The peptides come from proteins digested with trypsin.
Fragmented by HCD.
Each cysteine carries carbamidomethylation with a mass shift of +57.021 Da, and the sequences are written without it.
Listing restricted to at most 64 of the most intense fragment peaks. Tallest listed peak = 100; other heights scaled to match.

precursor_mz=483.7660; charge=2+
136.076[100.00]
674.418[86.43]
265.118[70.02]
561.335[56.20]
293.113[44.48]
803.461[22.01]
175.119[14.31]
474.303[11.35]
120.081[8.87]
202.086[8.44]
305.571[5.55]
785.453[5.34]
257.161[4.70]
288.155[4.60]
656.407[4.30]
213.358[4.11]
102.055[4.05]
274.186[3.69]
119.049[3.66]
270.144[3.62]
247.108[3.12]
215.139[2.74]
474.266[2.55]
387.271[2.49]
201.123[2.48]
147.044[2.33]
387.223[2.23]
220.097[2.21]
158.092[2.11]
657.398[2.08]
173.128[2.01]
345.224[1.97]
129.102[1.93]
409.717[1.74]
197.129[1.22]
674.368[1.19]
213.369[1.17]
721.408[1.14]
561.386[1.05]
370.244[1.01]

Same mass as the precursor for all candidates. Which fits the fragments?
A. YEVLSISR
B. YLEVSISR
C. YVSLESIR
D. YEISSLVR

Best fit: D

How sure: secure
Annotated peaks:
| m/z | ion |
|---|---|
| 136.08 | imm. Y |
| 674.42 | y6 |
| 265.12 | a2 |
| 561.34 | y5 |
| 293.11 | b2 |
| 803.46 | y7 |
| 175.12 | y1 |
| 474.30 | y4 |
| 785.45 | y7-H2O |
| 257.16 | y2-NH3 |
| 288.16 | ISS internal |
| 656.41 | y6-H2O |
| 102.06 | imm. E |
| 274.19 | y2 |
| 270.14 | ISS-H2O internal |
| 387.27 | y3 |
| 201.12 | IS internal |
| 387.22 | SSLV internal |
| 158.09 | y1-NH3 |
| 657.40 | y6-NH3 |
| 173.13 | IS-CO internal |
| 370.24 | y3-NH3 |